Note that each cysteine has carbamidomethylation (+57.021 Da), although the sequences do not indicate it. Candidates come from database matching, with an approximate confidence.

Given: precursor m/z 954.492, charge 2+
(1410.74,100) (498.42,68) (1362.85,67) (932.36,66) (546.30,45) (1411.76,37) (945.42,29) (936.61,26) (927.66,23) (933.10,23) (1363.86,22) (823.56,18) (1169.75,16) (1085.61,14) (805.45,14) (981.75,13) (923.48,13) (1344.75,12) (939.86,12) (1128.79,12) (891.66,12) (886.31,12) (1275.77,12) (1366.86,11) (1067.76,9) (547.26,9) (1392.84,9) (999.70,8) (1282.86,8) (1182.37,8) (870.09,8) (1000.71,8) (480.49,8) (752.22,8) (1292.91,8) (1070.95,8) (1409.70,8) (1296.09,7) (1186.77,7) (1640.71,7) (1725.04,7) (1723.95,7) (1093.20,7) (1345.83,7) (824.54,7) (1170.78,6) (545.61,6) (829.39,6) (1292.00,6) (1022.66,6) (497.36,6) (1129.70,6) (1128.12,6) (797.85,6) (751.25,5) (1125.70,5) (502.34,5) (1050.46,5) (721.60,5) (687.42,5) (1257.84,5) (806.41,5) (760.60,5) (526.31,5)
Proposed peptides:
#1 TR(+10.01)YDSFFGTPLDSLLR(+10.01) | 99%
Theoretical neutral mass: 1906.9692 Da
Matched intensity: 56%
From protein: Isochorismatase family protein (NWMN_1856, A0A0H3K9A7)
Measured neutral mass: 1906.969 Da
Assignments:
b12	1410.74
y4	498.42
y12	1362.85
b4	546.30
b12 iso1	1411.76
p-H2O²⁺	945.42
b7	927.66
y12 iso1	1363.86
y7	823.56
b9	1085.61
y9	981.75
y12-H2O	1344.75
y10	1128.79
y11	1275.77
b4 iso1	547.26
b12-H2O	1392.84
y4-H2O	480.49
b15 iso1	1725.04
b15	1723.95
y7 iso1	824.54
y10 iso1	1129.70
y11-H2O	1257.84

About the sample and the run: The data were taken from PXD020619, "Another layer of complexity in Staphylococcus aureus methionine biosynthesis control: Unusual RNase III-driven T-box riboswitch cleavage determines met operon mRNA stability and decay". The sample analysed here came from Staphylococcus aureus subsp. aureus str. Newman. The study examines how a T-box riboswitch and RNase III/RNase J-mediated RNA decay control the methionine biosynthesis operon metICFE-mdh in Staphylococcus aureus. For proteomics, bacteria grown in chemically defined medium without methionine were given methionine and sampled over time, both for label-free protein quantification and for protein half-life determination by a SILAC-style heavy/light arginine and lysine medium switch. Conditions of this sample: strain: Newman; material: cells; medium: chemically defined medium without methionine; treatment: methionine addition after methionine deprivation; dose: 10 mM methionine. The digesting enzyme was trypsin. Fragments were measured at unit resolution, so match them within 0.5 m/z.